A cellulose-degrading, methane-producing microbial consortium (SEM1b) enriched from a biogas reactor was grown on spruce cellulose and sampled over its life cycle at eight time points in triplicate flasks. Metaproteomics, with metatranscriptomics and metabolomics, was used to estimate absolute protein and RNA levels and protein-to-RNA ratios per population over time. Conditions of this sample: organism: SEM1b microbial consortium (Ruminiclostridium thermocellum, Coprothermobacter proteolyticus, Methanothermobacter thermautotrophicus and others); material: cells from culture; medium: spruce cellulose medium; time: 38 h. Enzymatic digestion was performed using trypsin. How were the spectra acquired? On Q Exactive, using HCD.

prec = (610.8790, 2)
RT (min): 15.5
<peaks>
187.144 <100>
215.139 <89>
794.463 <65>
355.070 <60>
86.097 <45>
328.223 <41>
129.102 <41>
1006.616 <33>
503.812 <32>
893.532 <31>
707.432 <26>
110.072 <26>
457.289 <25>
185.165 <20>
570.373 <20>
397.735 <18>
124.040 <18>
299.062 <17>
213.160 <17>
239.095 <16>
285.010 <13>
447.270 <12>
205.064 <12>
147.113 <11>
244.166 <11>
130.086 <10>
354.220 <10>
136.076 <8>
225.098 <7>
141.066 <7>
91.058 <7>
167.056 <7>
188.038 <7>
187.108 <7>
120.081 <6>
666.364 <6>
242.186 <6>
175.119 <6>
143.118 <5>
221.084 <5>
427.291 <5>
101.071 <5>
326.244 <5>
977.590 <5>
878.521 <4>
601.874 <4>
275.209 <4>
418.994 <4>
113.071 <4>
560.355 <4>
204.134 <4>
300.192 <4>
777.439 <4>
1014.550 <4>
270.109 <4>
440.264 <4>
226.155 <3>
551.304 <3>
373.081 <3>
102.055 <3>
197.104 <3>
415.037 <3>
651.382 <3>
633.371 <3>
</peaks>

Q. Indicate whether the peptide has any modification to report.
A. Negative.

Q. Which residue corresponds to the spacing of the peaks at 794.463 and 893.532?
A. Peak-to-peak difference 99.069; matches valine (V), residue mass 99.068.

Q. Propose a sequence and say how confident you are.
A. TILVSHLGRPK 0.99

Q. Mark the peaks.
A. 147.113 y1; 244.166 y2; 457.289 y4; 570.373 y5; 707.432 y6; 354.220 y6²⁺; 794.463 y7; 397.735 y7²⁺; 893.532 y8; 447.270 y8²⁺; 1006.616 y9; 503.812 y9²⁺; 560.355 y10²⁺; 215.139 b2; 328.223 b3; 427.291 b4; 651.382 b6; 977.590 b9; 129.102 y1-H2O; 130.086 y1-NH3; 226.155 y2-H2O; 440.264 y4-NH3; 777.439 y7-NH3; 633.371 b6-H2O; 187.144 a2; 601.874 precursor-H2O²⁺; 185.165 internal LV-CO; 187.108 internal VS; 197.104 internal SH-CO; 213.160 internal LV; 225.098 internal SH; 300.192 internal LVS; 326.244 internal ILV; 86.097 immonium L/I; 110.072 immonium H